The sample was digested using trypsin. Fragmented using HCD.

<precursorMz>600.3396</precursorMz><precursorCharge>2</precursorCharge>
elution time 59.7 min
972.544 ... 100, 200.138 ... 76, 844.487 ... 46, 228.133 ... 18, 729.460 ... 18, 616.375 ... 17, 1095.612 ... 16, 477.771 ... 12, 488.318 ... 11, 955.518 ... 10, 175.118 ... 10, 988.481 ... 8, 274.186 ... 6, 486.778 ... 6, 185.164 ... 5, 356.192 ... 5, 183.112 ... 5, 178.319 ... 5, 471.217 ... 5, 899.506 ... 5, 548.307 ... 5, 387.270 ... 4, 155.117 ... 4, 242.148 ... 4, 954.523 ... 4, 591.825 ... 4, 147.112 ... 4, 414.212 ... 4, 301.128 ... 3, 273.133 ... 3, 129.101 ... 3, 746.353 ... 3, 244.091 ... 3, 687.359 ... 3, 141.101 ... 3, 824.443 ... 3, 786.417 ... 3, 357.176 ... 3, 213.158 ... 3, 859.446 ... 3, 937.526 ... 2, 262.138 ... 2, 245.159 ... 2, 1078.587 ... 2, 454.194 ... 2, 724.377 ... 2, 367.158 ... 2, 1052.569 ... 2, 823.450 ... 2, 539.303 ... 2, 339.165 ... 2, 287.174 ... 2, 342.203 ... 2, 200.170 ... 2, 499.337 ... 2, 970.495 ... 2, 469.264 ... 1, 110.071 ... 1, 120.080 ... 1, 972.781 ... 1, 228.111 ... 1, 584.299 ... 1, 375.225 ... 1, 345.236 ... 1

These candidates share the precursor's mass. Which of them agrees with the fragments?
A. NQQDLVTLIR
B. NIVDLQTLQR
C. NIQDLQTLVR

C

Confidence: confident, 99%
Peaks accounted for:
175.118 y1
185.164 LV-28 internal
200.138 a2
213.158 LV internal
228.133 b2
242.148 IQ internal
244.091 QD internal
274.186 y2
339.165 b3-17
356.192 b3
357.176 IQD internal
387.270 y3
454.194 b4-17
471.217 b4
477.771 y8-18(2+)
486.778 y8(2+)
488.318 y4
584.299 b5
591.825 precursor-17(2+)
616.375 y5
729.460 y6
844.487 y7
955.518 y8-17
972.544 y8